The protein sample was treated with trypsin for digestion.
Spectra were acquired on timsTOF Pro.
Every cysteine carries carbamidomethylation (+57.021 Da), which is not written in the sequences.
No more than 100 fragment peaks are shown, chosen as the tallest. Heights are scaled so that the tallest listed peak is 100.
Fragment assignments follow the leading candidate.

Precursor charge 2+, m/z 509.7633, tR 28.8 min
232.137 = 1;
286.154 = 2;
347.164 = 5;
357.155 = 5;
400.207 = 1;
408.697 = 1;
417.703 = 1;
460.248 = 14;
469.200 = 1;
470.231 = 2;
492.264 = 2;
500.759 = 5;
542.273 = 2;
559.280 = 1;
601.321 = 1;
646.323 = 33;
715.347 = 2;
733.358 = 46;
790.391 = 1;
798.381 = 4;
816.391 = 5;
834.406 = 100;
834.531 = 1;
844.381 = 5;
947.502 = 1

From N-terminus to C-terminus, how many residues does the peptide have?
9 residues long.

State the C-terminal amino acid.
Arginine, R.

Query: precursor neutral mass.
The m/z less the proton mass (1.00728), all multiplied by 2, is 1017.512 Da.

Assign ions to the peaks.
[(232.137, "y(2)"), (347.164, "y(3)"), (460.248, "y(4)"), (646.323, "y(5)"), (733.358, "y(6)"), (834.406, "y(7)"), (417.703, "y(7)++"), (947.502, "y(8)"), (559.280, "b(5)"), (715.347, "y(6)-H2O"), (816.391, "y(7)-H2O"), (408.697, "y(7)-H2O++"), (500.759, "p-H2O++")]

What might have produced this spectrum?
AITSWLDGR - 0.99

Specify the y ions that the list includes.
y2, y3, y4, y5, y6, y7 and y8.

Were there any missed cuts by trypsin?
There are none.

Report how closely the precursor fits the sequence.
The computed m/z is 509.7694; the error is therefore -12.1 ppm.

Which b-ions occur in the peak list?
b5.